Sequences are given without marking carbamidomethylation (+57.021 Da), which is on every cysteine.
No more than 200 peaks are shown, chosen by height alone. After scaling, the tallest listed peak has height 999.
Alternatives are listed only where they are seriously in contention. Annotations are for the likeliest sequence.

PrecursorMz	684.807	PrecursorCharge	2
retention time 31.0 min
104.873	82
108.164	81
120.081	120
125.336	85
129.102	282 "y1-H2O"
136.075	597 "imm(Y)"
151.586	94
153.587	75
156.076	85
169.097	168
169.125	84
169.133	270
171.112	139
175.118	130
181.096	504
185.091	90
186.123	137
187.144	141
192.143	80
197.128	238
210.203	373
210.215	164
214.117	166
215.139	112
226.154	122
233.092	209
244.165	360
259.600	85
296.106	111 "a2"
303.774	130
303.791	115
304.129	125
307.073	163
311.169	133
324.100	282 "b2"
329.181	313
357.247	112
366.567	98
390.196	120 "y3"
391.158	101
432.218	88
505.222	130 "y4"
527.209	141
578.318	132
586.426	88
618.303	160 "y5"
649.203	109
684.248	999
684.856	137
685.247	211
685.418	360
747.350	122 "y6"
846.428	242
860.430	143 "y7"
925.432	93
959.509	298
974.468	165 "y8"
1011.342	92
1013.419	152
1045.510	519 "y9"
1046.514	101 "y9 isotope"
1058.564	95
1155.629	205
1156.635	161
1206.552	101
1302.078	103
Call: YCANLEIDNEK
P(correct): 0.99
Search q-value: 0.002
Observed mass: 1367.599 Da
Peptide ends: one end was not made by the enzyme
Stretches of unproven order: Y1-C2, N9-K11

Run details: Species sampled: Actinia fragacea. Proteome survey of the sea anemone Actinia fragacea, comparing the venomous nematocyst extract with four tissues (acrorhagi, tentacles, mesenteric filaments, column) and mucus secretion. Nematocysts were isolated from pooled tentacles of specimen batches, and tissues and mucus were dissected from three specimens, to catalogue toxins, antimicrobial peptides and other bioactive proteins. Recorded for this sample: extract: SDT buffer protein extract, trypsin digest. Proteolysis: trypsin. Spectra from Q Exactive HF, fragmentation method HCD.